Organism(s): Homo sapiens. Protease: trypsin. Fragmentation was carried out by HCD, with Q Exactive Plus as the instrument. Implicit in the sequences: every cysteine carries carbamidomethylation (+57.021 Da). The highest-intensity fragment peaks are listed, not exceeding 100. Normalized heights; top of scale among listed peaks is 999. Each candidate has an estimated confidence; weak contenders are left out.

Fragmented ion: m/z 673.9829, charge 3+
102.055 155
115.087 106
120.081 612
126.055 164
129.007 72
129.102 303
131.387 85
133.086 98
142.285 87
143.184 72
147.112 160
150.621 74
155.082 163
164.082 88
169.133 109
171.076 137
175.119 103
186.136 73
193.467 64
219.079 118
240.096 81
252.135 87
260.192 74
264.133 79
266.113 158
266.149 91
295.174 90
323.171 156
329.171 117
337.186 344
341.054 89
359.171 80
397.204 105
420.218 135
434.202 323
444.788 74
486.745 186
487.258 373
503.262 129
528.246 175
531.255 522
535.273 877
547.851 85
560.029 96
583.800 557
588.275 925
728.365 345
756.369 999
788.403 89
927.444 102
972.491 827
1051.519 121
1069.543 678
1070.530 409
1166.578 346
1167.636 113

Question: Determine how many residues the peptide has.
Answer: Residue count: 19.

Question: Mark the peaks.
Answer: y1 = 147.11 | y3 = 397.20 | y4 = 528.25 | y6 = 788.40 | y8 = 972.49 | y8^2 = 486.75 | y9 = 1069.54 | y9^2 = 535.27 | y10 = 1166.58 | y10^2 = 583.80 | b3 = 266.11 | y1-H2O = 129.10 | y9-H2O = 1051.52 | b5-H3PO4 = 434.20 | b6-H3PO4 = 531.26 | b7-H3PO4 = 588.28 | b9-H3PO4 = 756.37 | int(GP) = 155.08 | int(MS) = 219.08 | int(PGP) = 252.14 | int(PAP) = 266.15 | int(PGPA) = 323.17 | Imm-F = 120.08

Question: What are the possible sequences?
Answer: {"[-17.0265]-QGPVS[+79.9663]PGPAPPPSFIMSYK": "secure, 99%"}

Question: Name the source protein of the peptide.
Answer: Lysine-specific demethylase 5A (KDM5A, P29375), residues 1662 to 1680.

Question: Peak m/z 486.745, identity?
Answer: m/z 486.745 is labelled y8^2, which refers to the last 8 residues (PSFIMSYK), charge 2+.

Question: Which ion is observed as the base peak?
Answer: m/z 756.369 is b9-H3PO4: the first 9 residues (QGPVSPGPA), charge 1+ after loss of phosphoric acid.